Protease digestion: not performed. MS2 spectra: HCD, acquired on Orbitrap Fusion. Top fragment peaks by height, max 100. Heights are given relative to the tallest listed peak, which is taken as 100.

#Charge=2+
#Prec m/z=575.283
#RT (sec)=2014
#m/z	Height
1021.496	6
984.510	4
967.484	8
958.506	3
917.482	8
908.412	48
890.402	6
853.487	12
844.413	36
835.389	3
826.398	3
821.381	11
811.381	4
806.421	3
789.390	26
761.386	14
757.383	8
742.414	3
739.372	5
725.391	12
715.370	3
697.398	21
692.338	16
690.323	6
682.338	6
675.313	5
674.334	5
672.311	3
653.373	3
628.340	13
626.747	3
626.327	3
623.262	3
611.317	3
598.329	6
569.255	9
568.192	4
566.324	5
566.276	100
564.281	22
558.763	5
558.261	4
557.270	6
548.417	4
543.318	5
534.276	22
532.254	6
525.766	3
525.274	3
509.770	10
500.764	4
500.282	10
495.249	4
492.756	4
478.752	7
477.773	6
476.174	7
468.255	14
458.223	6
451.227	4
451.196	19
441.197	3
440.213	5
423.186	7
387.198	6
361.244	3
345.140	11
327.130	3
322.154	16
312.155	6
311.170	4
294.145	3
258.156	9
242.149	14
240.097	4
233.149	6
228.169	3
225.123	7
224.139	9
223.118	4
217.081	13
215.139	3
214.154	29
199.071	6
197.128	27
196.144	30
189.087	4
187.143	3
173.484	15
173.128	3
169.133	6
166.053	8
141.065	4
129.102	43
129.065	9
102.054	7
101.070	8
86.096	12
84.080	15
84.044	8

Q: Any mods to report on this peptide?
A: Modified: yes (oxidation on M9).

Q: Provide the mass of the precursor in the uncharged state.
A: Take the m/z, subtract 1.00728, multiply what remains by 2, and you get 1148.551 Da.

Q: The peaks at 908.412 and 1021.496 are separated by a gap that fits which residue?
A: Difference 113.084, in line with leucine or isoleucine (L/I) (residue mass 113.084).

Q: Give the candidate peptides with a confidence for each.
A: QLSEQLERM(+15.99) (confidence 99%)

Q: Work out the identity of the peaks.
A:
mz,ion
84.044,immonium E-18
86.096,immonium L/I
101.070,a1
102.054,immonium E
166.053,y1
189.087,internal SE-28
199.071,internal SE-18
214.154,a2
217.081,internal SE
224.139,b2-18
225.123,b2-17
242.149,b2
258.156,y2-64
311.170,b3-18
312.155,b3-17
322.154,y2
327.130,internal SEQ-18
345.140,internal SEQ
387.198,y3-64
440.213,b4-18
441.197,b4-17
451.196,y3
458.223,b4
492.756,b8(2+)
500.282,y4-64
564.281,y4
566.276,p-18(2+)
569.255,b5-17
628.340,y5-64
674.334,y5-18
675.313,y5-17
682.338,b6-17
692.338,y5
757.383,y6-64
811.381,b7-17
821.381,y6
844.413,y7-64
890.402,y7-18
908.412,y7
967.484,b8-17
984.510,b8
1021.496,y8

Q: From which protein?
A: Golgin-45 (BLZF1, Q9H2G9), residues 200 to 208.

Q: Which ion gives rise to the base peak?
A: m/z 566.276 = p-18(2+); the whole peptide after loss of water.

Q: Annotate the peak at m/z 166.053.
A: The ion y1 accounts for m/z 166.053: the last residue (M), charge 1+.